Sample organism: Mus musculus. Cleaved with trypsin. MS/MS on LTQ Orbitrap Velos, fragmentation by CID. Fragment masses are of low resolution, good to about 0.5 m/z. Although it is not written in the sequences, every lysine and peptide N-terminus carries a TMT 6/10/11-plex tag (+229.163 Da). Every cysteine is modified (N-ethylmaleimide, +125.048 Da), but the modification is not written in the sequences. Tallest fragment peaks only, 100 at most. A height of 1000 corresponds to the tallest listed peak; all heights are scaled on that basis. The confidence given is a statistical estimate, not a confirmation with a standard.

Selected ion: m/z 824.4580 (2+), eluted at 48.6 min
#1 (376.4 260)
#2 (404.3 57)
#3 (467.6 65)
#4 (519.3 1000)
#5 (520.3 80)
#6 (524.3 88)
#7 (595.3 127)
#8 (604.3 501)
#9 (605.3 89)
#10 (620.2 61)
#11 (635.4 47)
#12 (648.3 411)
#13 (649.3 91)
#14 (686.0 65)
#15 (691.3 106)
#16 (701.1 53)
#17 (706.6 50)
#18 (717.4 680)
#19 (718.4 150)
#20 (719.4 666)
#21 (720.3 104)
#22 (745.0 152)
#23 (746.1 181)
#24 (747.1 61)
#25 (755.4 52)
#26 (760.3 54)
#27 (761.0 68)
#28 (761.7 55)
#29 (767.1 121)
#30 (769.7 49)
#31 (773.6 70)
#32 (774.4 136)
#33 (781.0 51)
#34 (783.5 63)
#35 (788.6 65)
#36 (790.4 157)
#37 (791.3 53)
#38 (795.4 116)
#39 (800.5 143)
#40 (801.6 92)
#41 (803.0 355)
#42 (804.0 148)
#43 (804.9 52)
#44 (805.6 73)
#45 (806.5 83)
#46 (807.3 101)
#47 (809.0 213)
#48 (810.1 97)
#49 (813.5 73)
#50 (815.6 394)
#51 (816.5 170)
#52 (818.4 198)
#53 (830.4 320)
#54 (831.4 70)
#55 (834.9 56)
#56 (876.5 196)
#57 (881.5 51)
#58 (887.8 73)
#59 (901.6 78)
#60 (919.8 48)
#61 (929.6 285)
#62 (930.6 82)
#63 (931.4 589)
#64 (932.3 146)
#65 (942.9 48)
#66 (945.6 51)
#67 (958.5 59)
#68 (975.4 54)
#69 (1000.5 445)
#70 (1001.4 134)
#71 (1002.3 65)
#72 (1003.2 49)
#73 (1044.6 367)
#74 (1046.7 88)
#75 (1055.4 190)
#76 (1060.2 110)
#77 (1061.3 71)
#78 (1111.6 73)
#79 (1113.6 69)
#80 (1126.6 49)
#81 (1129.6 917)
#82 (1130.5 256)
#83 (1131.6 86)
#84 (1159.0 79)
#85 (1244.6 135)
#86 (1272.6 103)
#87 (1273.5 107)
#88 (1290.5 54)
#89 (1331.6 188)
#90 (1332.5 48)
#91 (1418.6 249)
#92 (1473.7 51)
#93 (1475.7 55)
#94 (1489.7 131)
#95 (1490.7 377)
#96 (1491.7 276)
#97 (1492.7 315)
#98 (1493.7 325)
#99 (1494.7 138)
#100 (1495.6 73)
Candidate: SSDEAVILCK [0.99]
Modifications: only the fixed ones; Error: +3.6 ppm; Bond coverage: 9 of 9; From protein: 26S proteasome non-ATPase regulatory subunit 13 (Psmd13, Q9WVJ2); Residues: 106-115; Protein's organism: Mus musculus; Observed mass: 1646.901 Da; Order not fixed by the main ion series: none
Explained peaks:
  604.3 y2
  717.4 y3
  830.4 y4
  929.6 y5
  1000.5 y6
  1129.6 y7
  1244.6 y8
  1331.6 y9
  404.3 b2
  519.3 b3
  648.3 b4
  719.4 b5
  818.4 b6
  931.4 b7
  1044.6 b8
  1272.6 b9
  813.5 y4-NH3
  1111.6 y7-H2O
  691.3 a5
  790.4 a6
  376.4 y1 or a2
  815.6 precursor-H2O 2+
  520.3 b3 iso1
  605.3 y2 iso1
  649.3 b4 iso1
  718.4 y3 iso1
  720.3 b5 iso1
  831.4 y4 iso1
  930.6 y5 iso1
  932.3 b7 iso1
  1001.4 y6 iso1
  1130.5 y7 iso1
  1332.5 y9 iso1